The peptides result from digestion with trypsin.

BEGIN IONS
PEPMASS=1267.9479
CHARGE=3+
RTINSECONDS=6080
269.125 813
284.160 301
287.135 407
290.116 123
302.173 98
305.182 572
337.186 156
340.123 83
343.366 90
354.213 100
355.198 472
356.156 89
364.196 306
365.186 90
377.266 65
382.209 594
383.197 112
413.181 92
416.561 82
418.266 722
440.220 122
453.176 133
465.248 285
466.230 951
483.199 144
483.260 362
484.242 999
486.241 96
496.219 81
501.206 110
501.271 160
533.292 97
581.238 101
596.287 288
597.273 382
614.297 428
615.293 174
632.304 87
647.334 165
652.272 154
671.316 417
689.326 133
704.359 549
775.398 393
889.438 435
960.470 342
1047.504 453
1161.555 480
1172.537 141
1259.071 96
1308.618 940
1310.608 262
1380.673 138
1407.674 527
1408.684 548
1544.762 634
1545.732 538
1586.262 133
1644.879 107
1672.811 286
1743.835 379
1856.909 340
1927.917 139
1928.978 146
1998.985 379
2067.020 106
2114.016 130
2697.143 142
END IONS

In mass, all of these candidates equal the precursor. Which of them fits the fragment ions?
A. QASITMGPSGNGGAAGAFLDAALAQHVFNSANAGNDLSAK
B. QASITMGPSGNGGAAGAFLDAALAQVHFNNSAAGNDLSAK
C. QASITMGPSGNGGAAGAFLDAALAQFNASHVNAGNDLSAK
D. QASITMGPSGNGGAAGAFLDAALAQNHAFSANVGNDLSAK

(A)
Match counts for b and y ions: 22 for A, 19 for B, 18 for C and 16 for D.

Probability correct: 0.99
Peak identities: b3-H2O = 269.125, int(SIT-H2O) = 284.160, b3 = 287.135, int(TMG) = 290.116, int(SIT) = 302.173, y3 = 305.182, int(PSGN) = 356.156, b4-H2O = 382.209, b4-NH3 = 383.197, int(PSGNG) = 413.181, y4 = 418.266, b5-H2O = 483.260, b5-NH3 = 484.242, b5 = 501.271, y5 = 533.292, b6-H2O = 614.297, b6-NH3 = 615.293, b6 = 632.304, y6 = 647.334, b7-H2O = 671.316, b7 = 689.326, y7 = 704.359, y8 = 775.398, y9 = 889.438, y10 = 960.470, y11 = 1047.504, y12 = 1161.555, y13 = 1308.618, y14 = 1407.674, y14 M+1 = 1408.684, y15 = 1544.762, y16 = 1672.811, y17 = 1743.835, y18 = 1856.909, b22-H2O = 1927.917, y20 = 1998.985, y21 = 2114.016